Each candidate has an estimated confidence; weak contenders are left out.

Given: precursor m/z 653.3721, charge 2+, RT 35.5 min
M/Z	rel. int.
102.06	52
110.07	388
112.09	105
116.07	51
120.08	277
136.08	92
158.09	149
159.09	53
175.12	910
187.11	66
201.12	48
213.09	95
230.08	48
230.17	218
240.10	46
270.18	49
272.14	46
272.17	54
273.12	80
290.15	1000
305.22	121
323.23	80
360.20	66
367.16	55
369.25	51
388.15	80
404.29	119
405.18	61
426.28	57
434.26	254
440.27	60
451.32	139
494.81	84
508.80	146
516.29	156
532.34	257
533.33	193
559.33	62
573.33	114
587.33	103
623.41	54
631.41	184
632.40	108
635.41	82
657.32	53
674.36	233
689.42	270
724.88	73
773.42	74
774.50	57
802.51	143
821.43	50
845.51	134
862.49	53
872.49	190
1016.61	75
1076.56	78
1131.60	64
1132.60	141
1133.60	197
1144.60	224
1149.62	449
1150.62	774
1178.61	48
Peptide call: (tmtpro)-EVVGLVDDR (firm)
PTMs: a TMTpro tag on the N-terminus
Calculated mass: 1304.7261 Da
Error: +2.7 ppm
Backbone bonds with an ion: 8 of 8
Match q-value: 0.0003
Taxon: Mus musculus
Measured neutral mass: 1304.730 Da
Order not shown by the fragments: none
Marked peaks: 175.12 = y1, 290.15 = y2, 405.18 = y3, 674.36 = y6, 773.42 = y7, 872.49 = y8, 434.26 = b1, 533.33 = b2, 632.40 = b3, 689.42 = b4, 802.51 = b5, 1016.61 = b7, 158.09 = y1-NH3, 272.14 = y2-H2O, 273.12 = y2-NH3, 388.15 = y3-NH3, 657.32 = y6-NH3, 270.18 = int(VGL), 369.25 = int(VVGL), 102.06 = E immonium, 112.09 = R-NH3 immonium, 305.22 = tag ion

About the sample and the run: The biological material was derived from Mus musculus. Sample details: material: medial prefrontal cortex. Proteolysis: trypsin. MS instrument: Orbitrap Fusion Lumos.